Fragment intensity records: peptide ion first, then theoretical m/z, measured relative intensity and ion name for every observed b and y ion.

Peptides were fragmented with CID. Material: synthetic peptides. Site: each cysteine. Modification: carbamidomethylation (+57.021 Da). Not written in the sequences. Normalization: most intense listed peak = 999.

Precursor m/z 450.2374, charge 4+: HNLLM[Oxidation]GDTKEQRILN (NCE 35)
133.061	19	y(1)
183.100	6	b(3)^2
239.642	128	b(4)^2
246.145	9	y(2)
252.109	46	b(2)
258.169	4	y(4)^2
300.847	5	y(7)^3
313.160	498	b(5)^2
322.198	10	y(5)^2
334.529	16	y(8)^3
341.671	29	b(6)^2
359.229	11	y(3)
365.193	343	b(3)
372.872	13	y(9)^3
385.854	63	b(10)^3
386.719	5	y(6)^2
391.879	53	y(10)^3
399.184	28	b(7)^2
440.891	999	y(11)^3
449.708	1	b(8)^2
450.767	1	y(7)^2
478.277	439	b(4)
478.585	439	y(12)^3
480.574	24	b(12)^3
501.291	139	y(8)^2
515.330	17	y(4)
516.280	15	y(13)^3
518.268	12	b(13)^3
554.294	22	y(14)^3
555.963	125	b(14)^3
558.804	83	y(9)^2
578.277	76	b(10)^2
587.315	991	y(10)^2
625.313	33	b(5)
643.389	15	y(5)
660.832	569	y(11)^2
682.334	5	b(6)
717.375	2	y(12)^2
720.357	1	b(12)^2
772.431	4	y(6)
773.917	1	y(13)^2
797.361	1	b(7)
830.938	1	y(14)^2
833.441	1	b(14)^2
898.409	1	b(8)
900.526	1	y(7)

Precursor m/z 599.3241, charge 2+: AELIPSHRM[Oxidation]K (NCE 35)
201.087	125	b(2)
294.148	14	y(2)
314.171	420	b(3)
386.200	197	y(6)^2
427.255	100	b(4)
442.742	66	y(7)^2
450.249	24	y(3)
452.754	4	b(8)^2
499.284	115	y(8)^2
524.308	8	b(5)
526.271	30	b(9)^2
563.805	21	y(9)^2
587.308	30	y(4)
611.340	6	b(6)
674.340	25	y(5)
748.399	13	b(7)
771.393	999	y(6)
884.477	32	y(7)
904.500	20	b(8)
997.561	11	y(8)
1051.535	6	b(9)

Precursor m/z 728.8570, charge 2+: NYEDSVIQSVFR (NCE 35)
278.114	167	b(2)
322.187	258	y(2)
407.156	150	b(3)
421.256	112	y(3)
468.269	49	y(8)^2
508.288	569	y(4)
522.183	131	b(4)
590.304	31	y(10)^2
609.215	102	b(5)
636.346	547	y(5)
671.836	87	y(11)^2
708.284	384	b(6)
749.430	999	y(6)
821.368	263	b(7)
848.499	200	y(7)
935.531	204	y(8)
949.426	214	b(8)
1036.458	78	b(9)
1050.558	380	y(9)
1135.527	93	b(10)
1179.600	448	y(10)
1282.595	42	b(11)
1342.664	4	y(11)

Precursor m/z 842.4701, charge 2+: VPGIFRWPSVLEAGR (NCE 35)
254.150	18	b(3)
303.178	322	y(3)
366.206	7	y(7)^2
367.234	49	b(4)
432.220	31	y(4)
477.271	11	b(8)^2
507.772	20	y(9)^2
514.302	45	b(5)
520.787	37	b(9)^2
545.304	105	y(5)
570.322	35	b(10)^2
585.823	27	y(10)^2
626.864	40	b(11)^2
644.373	54	y(6)
659.357	64	y(11)^2
670.404	338	b(6)
691.385	74	b(12)^2
726.904	69	b(13)^2
731.405	117	y(7)
744.410	399	y(13)^2
755.414	63	b(14)^2
792.936	239	y(14)^2
828.457	999	y(8)
856.483	113	b(7)
953.536	41	b(8)
1014.537	764	y(9)
1040.568	110	b(9)
1139.636	118	b(10)
1170.638	15	y(10)
1252.720	134	b(11)
1317.706	9	y(11)
1381.763	609	b(12)
1430.790	6	y(12)
1452.800	65	b(13)
1487.812	6	y(13)
1509.821	161	b(14)

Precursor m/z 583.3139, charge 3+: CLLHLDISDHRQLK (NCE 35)
260.197	8	y(2)
274.122	117	b(2)
319.178	41	b(5)^2
341.211	821	y(5)^2
387.206	140	b(3)
388.255	47	y(3)
398.725	32	y(6)^2
433.234	27	b(7)^2
442.241	62	y(7)^2
476.750	76	b(8)^2
498.783	866	y(8)^2
524.265	82	b(4)
534.263	160	b(9)^2
544.357	87	y(4)
556.296	186	y(9)^2
602.793	27	b(10)^2
612.838	206	y(10)^2
637.349	55	b(5)
680.843	127	b(11)^2
681.368	678	y(11)^2
681.415	678	y(5)
737.910	999	y(12)^2
744.872	41	b(12)^2
752.376	400	b(6)
794.452	130	y(13)^2
796.442	81	y(6)
801.414	251	b(13)^2
865.460	60	b(7)
883.474	46	y(7)
952.492	27	b(8)
996.559	20	y(8)
1067.519	288	b(9)
1111.585	20	y(9)
1224.670	7	y(10)

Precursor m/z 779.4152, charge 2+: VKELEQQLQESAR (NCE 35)
228.171	42	b(2)
246.156	30	y(2)
333.188	205	y(3)
352.190	10	y(6)^2
357.213	161	b(3)
364.203	6	b(6)^2
416.220	3	y(7)^2
428.232	2	b(7)^2
462.231	305	y(4)
470.297	94	b(4)
480.249	9	y(8)^2
544.770	3	y(9)^2
590.289	507	y(5)
599.340	227	b(5)
601.312	18	y(10)^2
613.325	6	b(10)^2
665.833	15	y(11)^2
692.359	28	b(12)^2
703.373	550	y(6)
727.398	159	b(6)
729.881	567	y(12)^2
831.432	495	y(7)
855.457	140	b(7)
959.490	999	y(8)
968.541	211	b(8)
1088.533	707	y(9)
1096.600	176	b(9)
1201.617	571	y(10)
1225.642	161	b(10)
1312.674	155	b(11)
1330.660	696	y(11)
1383.711	64	b(12)
1458.755	1	y(12)

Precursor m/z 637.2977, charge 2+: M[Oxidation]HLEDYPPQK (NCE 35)
275.171	20	y(2)
285.102	498	b(2)
372.224	534	y(3)
398.186	477	b(3)
451.689	111	b(7)^2
469.277	908	y(4)
495.251	55	y(8)^2
527.228	186	b(4)
563.780	138	y(9)^2
564.245	138	b(9)^2
632.340	331	y(5)
642.255	93	b(5)
747.367	217	y(6)
805.319	708	b(6)
876.410	750	y(7)
902.371	115	b(7)
989.494	999	y(8)
999.424	17	b(8)
1126.553	53	y(9)
1127.483	142	b(9)

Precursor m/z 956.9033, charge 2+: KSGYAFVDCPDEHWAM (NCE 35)
273.156	2	b(3)
407.175	27	y(3)
436.219	26	b(4)
507.256	83	b(5)
523.197	6	y(8)^2
544.234	45	y(4)
563.255	18	b(10)^2
630.245	8	y(10)^2
654.325	125	b(6)
673.276	77	y(5)
685.290	2	b(12)^2
753.393	388	b(7)
753.820	388	b(13)^2
788.303	28	y(6)
846.859	911	b(14)^2
849.340	17	y(14)^2
868.420	614	b(8)
882.378	999	b(15)^2
885.356	212	y(7)
892.856	449	y(15)^2
1028.451	186	b(9)
1045.387	341	y(8)
1125.503	16	b(10)
1160.414	219	y(9)
1240.530	284	b(11)
1259.482	125	y(10)
1369.573	151	b(12)
1406.550	95	y(11)
1477.588	73	y(12)
1506.632	136	b(13)
1697.672	27	y(14)
1784.704	36	y(15)

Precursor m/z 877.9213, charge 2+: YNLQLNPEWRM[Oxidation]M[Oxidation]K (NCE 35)
278.114	140	b(2)
294.148	32	y(2)
391.198	103	b(3)
441.184	28	y(3)
505.233	42	y(7)^2
519.256	217	b(4)
562.255	28	y(8)^2
597.285	171	y(4)
632.340	173	b(5)
657.833	32	b(10)^2
682.826	79	y(10)^2
731.351	248	b(11)^2
739.368	280	y(11)^2
746.383	268	b(6)
783.364	362	y(5)
796.390	148	y(12)^2
804.869	180	b(12)^2
843.436	96	b(7)
912.407	33	y(6)
972.479	103	b(8)
1009.459	999	y(7)
1123.502	573	y(8)
1158.558	56	b(9)
1236.586	261	y(9)
1314.659	120	b(10)
1364.645	22	y(10)
1461.694	42	b(11)
1608.730	15	b(12)

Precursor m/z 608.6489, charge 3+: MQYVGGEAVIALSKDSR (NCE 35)
175.119	3	y(1)
253.140	1	y(4)^2
260.106	87	b(2)
262.151	54	y(2)
296.656	2	y(5)^2
353.198	6	y(6)^2
377.178	5	y(3)
388.717	1	y(7)^2
423.170	63	b(3)
445.259	5	y(8)^2
505.273	10	y(4)
522.238	48	b(4)
530.311	14	y(10)^2
579.260	16	b(5)
592.305	41	y(5)
623.344	29	y(12)^2
636.281	6	b(6)
651.854	280	y(13)^2
701.388	219	y(14)^2
705.389	52	y(6)
724.384	9	b(14)^2
765.324	9	b(7)
776.426	22	y(7)
781.898	112	b(15)^2
782.920	999	y(15)^2
825.414	20	b(16)^2
836.361	4	b(8)
846.949	54	y(16)^2
889.510	5	y(8)
935.429	2	b(9)
988.579	3	y(9)
1048.513	4	b(10)
1059.616	1	y(10)
1119.550	3	b(11)
1188.658	1	y(11)
1245.680	1	y(12)
1401.770	1	y(14)

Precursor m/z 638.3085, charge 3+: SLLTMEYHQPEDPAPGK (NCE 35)
201.123	74	b(2)
204.134	2	y(2)
235.142	1	y(5)^2
292.656	4	y(6)^2
301.187	38	y(3)
314.207	68	b(3)
357.177	2	y(7)^2
372.224	2	y(4)
405.703	16	y(8)^2
415.255	64	b(4)
469.277	130	y(5)
488.234	5	b(8)^2
538.262	42	y(10)^2
546.296	28	b(5)
552.263	11	b(9)^2
584.304	20	y(6)
600.790	6	b(10)^2
619.794	145	y(11)^2
665.311	10	b(11)^2
675.338	43	b(6)
684.315	151	y(12)^2
722.824	70	b(12)^2
749.835	277	y(13)^2
771.351	5	b(13)^2
800.359	650	y(14)^2
806.869	45	b(14)^2
810.399	33	y(8)
838.401	11	b(7)
855.396	4	b(15)^2
856.901	999	y(15)^2
883.906	21	b(16)^2
913.443	3	y(16)^2
938.458	4	y(9)
975.460	5	b(8)
1075.517	1	y(10)
1103.519	8	b(9)
1329.614	1	b(11)
1444.641	2	b(12)
1541.694	1	b(13)